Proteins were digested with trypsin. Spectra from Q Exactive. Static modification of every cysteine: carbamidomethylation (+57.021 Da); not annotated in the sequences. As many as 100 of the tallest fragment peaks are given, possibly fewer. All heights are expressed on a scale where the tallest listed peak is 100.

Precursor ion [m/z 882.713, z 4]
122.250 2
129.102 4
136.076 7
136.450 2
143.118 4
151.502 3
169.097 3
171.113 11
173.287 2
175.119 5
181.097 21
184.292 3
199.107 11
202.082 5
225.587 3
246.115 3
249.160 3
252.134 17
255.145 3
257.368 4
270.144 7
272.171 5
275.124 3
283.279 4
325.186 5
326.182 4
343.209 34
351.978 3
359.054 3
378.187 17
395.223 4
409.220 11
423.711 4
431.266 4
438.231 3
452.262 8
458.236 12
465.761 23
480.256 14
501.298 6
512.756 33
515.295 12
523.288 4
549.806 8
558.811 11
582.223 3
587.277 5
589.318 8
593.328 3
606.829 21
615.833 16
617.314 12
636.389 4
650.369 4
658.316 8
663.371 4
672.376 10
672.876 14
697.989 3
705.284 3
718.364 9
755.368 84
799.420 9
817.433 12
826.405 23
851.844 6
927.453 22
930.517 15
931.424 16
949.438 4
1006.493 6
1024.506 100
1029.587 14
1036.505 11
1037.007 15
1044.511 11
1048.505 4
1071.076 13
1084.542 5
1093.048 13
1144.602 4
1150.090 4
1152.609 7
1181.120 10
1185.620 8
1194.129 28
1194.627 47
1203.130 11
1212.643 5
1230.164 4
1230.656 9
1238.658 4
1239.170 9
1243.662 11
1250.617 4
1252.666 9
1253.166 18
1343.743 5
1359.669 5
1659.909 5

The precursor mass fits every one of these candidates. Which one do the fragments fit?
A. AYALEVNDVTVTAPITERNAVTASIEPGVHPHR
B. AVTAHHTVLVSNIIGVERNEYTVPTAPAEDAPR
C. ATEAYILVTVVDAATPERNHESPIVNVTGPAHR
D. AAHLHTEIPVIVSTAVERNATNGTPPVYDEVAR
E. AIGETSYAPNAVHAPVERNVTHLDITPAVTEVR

B, sequence AVTAHHTVLVSNIIGVERNEYTVPTAPAEDAPR. Matched b and y ions: 2 for A, 33 for B, 1 for C, 1 for D and 1 for E.

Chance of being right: 0.99
Peak annotations:
  136.08 Y immonium
  143.12 a2
  169.10 AP internal
  171.11 b2
  175.12 y1
  181.10 PT-H2O internal
  199.11 PT internal
  202.08 SN internal
  252.13 PTA-H2O internal
  255.15 y2-NH3
  270.14 PTA internal
  272.17 y2
  275.12 HH internal
  325.19 b4-H2O
  326.18 y3-NH3
  343.21 y3
  378.19 y7^2
  409.22 b8^2
  438.23 PTAPA internal
  452.26 a5
  458.24 y4
  465.76 b9^2
  480.26 b5
  512.76 y10^2
  515.30 b10^2
  549.81 b11-H2O^2
  558.81 b11^2
  587.28 y5
  589.32 a6
  606.83 b12-H2O^2
  615.83 b12^2
  617.31 b6
  658.32 y6
  663.37 b13-H2O^2
  672.38 b13^2
  672.88 b13^2 iso1
  718.36 b7
  755.37 y7
  799.42 b8-H2O
  817.43 b8
  826.41 y8
  927.45 y9
  930.52 b9
  1006.49 y10-H2O
  1024.51 y10
  1029.59 b10
  1036.51 y19^2
  1037.01 y19^2 iso1
  1071.08 b20^2
  1084.54 y20-NH3^2
  1093.05 y20^2
  1152.61 b21^2
  1194.13 b22-H2O^2
  1194.63 b22-NH3^2
  1203.13 b22^2
  1212.64 b12-H2O
  1230.66 b12
  1243.66 b23-H2O^2
  1252.67 b23^2
  1253.17 b23^2 iso1
  1343.74 b13